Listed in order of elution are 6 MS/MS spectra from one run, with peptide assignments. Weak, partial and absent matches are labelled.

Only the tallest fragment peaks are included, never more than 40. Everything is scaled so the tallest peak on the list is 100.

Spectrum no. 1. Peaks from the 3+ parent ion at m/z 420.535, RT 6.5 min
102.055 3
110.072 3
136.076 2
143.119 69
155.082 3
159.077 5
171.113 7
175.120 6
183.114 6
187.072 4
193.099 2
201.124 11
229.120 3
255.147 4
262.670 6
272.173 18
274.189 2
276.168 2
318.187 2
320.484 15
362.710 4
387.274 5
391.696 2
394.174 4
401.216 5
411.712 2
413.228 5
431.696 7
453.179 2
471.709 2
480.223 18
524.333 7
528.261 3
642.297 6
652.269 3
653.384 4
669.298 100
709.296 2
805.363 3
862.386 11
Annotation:
175.120	y1 +R
276.168	y2 +T
413.228	y3 +H
528.261	y4 +D
642.297	y5 +N
805.363	y6 +Y
862.386	y7 +G
431.696	y7++
480.223	y8++ +P
320.484	y8+++
229.120	b2 +EV
471.709	y8-NH3++
102.055	a1
201.124	a2
110.072	imm(H)
136.076	imm(Y)
Potential peptides:
  EVAPGYNDHTR picked at isotope +1 | 0.99
Monoisotopic mass: 1257.5738 Da
Bond coverage: 9 of 10
Source protein: Catalase (DEACI_1296, A0A8S0VWA6)

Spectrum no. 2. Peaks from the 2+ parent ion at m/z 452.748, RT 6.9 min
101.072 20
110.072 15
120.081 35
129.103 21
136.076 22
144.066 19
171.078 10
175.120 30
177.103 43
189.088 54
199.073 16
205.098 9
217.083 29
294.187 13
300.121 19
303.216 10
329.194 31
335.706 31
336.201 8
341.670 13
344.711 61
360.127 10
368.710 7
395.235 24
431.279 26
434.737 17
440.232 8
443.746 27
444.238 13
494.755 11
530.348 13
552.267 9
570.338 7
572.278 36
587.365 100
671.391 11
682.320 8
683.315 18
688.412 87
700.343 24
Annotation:
175.120	y1 +R
303.216	y2 +K
431.279	y3 +Q
530.348	y4 +V
587.365	y5 +G
294.187	y5++
688.412	y6 +T
344.711	y6++
395.235	y7++ +T
217.083	b2 +DT
570.338	y5-NH3
671.391	y6-NH3
335.706	y6-H2O++
336.201	y6-NH3++
199.073	b2-H2O
300.121	b3-H2O
189.088	a2
443.746	parent-H2O++
444.238	parent-NH3++
101.072	imm(Q)
Potential peptides:
  DTTGVQKR | 0.99
Monoisotopic mass: 903.4774 Da
Bond coverage: 7 of 7
Source protein: Small ribosomal subunit protein uS12 (rpsL, A0A8S0XAM9)
Termini: one end was not made by the enzyme

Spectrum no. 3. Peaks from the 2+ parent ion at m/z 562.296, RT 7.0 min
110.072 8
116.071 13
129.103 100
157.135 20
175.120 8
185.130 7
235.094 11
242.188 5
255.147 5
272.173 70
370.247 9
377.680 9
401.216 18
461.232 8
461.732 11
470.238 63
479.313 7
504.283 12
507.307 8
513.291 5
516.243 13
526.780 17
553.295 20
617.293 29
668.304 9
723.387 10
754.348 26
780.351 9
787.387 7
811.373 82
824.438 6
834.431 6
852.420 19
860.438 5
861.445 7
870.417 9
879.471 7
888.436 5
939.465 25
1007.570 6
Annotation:
175.120	y1 +R
272.173	y2 +P
401.216	y3 +E
516.243	y4 +D
617.293	y5 +T
754.348	y6 +H
377.680	y6++
811.373	y7 +G
939.465	y8 +K
470.238	y8++
526.780	y9++ +L
185.130	b2 +AL
370.247	b4 +KG
507.307	b5 +H
723.387	b7 +TD
852.420	b8 +E
255.147	y2-NH3
461.232	y8-H2O++
157.135	a2
479.313	a5
553.295	parent-H2O++
242.188	internal LK
110.072	imm(H)
Potential peptides:
  ALKGHTDEPR | 0.99
Monoisotopic mass: 1122.5782 Da
Bond coverage: 9 of 9
Source protein: DNA-directed RNA polymerase subunit alpha (rpoA, A0A8S0W1Z5)
Termini: one end was not made by the enzyme

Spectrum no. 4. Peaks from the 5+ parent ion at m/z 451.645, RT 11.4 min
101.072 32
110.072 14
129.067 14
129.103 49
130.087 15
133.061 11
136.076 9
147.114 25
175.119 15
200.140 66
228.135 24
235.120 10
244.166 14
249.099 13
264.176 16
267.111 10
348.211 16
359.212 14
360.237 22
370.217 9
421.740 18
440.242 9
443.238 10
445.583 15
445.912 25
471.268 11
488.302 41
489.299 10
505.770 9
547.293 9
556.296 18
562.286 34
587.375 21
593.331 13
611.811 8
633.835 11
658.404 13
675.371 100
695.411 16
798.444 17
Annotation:
175.119	y1 +R
360.237	y3 +GK
488.302	y4 +Q
587.375	y5 +V
658.404	y6 +A
593.331	y10++
440.242	y19^5
129.067	b2 +GA
471.268	y4-NH3
101.072	a2
110.072	imm(H)
Potential peptides:
  GAEHPHLAQKPEVW(+15.99)AVQGKR | 0.35

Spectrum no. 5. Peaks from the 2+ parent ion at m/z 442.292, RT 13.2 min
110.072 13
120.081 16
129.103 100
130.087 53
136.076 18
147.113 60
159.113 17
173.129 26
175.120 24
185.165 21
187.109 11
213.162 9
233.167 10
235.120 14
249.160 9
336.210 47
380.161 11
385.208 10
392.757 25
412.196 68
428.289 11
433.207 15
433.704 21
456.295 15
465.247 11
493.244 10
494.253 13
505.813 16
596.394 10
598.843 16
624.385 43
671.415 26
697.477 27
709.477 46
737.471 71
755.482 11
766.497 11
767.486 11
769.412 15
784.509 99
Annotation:
147.113	y1 +K
428.289	y4 +PAL
697.477	y6 +LR
784.509	y7 +S
392.757	y7++
187.109	b2 +VS
456.295	b4 +LR
624.385	b6 +PA
737.471	b7 +L
129.103	y1-H2O
130.087	y1-NH3
766.497	y7-H2O
767.486	y7-NH3
159.113	a2
596.394	a6
709.477	a7
Potential peptides:
  VSLRPALK | 0.99
Monoisotopic mass: 882.5651 Da
Bond coverage: 5 of 7
Source protein: Small ribosomal subunit protein uS9 (rpsI, A0A8S0W201)
Termini: one end was not made by the enzyme

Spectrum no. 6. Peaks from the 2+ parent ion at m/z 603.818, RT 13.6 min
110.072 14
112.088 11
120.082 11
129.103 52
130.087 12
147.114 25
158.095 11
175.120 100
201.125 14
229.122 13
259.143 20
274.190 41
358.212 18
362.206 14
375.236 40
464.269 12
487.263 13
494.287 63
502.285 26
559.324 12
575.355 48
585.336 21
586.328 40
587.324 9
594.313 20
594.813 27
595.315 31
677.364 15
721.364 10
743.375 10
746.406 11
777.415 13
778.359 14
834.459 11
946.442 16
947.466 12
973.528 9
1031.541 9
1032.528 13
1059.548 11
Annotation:
175.120	y1 +R
464.269	y4 +AFA
721.364	y6 +QE
834.459	y7 +L
743.375	b6
1032.528	b9 +AFA
158.095	y1-NH3
973.528	y8-NH3
487.263	y8-NH3++
594.813	parent-H2O++
595.315	parent-NH3++
112.088	imm(R-NH3)
120.082	imm(F)
Potential peptides:
  SERLQEAFAR | 0.80

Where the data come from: Organism(s): Acididesulfobacillus acetoxydans. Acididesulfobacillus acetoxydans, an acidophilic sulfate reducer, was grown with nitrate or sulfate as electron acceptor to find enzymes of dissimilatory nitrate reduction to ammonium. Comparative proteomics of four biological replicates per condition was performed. Recorded for this sample: strain: DSM 29876; material: cells; medium: anoxic basal medium with glycerol and yeast extract; time: mid-exponential phase; treatment: sulfate as electron acceptor (20 mM sulfate). Digestion was done with trypsin. MS/MS on Orbitrap Exploris 480, fragmentation by HCD.